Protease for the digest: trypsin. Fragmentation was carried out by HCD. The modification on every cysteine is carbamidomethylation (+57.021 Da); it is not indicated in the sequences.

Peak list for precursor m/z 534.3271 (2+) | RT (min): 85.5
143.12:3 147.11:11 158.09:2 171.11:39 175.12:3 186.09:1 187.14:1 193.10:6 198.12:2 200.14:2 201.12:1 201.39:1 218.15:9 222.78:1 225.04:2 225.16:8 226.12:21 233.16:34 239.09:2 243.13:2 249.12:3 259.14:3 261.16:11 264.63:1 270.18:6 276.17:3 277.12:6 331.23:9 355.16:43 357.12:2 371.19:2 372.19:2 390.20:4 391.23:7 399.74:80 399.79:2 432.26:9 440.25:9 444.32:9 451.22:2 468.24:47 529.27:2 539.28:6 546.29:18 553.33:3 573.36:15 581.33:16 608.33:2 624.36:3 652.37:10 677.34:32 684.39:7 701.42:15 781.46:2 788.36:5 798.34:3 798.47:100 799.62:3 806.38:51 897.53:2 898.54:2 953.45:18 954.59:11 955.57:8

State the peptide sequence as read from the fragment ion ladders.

The precursor's neutral mass is 1066.640 Da, given m/z 534.3271 and charge 2+.

y ions: C-terminus first, starting mass water plus a proton (19.018):
y1 147.11: +128.09 = K
y2 218.15: +71.04 = A
y3 331.23: +113.08 = L/I
y4 444.32: +113.09 = L/I
y5 573.36: +129.04 = E
y6 701.42: +128.06 = Q
y7 798.47: +97.05 = P
y8 897.53: +99.06 = V
Step from the final y ion to the whole peptide (MH+): 170.12 = possibly A + V, or G + L/I (order not shown)

b ladder, read from the N-terminal end, beginning with a proton (1.007):
b2 171.11: +170.10 = possibly A + V, or G + L/I (order not shown)
b3 270.18: +99.07 = V

Together the steps give <170.10>VPQELLAK, with each open stretch written as its mass. Mass does not tell L from I, so L stands for either.

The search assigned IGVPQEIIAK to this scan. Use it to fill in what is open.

IG accounts for the 170.10 gap (calc. 170.106).
The whole peptide comes to 1066.639 Da, against 1066.640 measured.

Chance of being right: 0.99
What each peak is: {"y7": 798.47, "y7 2+": 399.74, "int(PQEI)": 468.24, "int(PQE)": 355.16, "b2": 171.11, "int(PQ)": 226.12, "int(PQEII)": 581.33, "y6": 701.42, "y5": 573.36, "y1": 147.11, "int(PQEIIA)": 652.37, "y4": 444.32, "y2": 218.15, "y3": 331.23, "y6-NH3": 684.39, "y7-NH3 2+": 391.23, "b3": 270.18, "a2": 143.12, "y8 M+1": 898.54, "y8": 897.53, "int(PQ-CO)": 198.12, "int(QEI)": 371.19, "y2-H2O": 200.14, "int(EI)": 243.13, "y2-NH3": 201.12}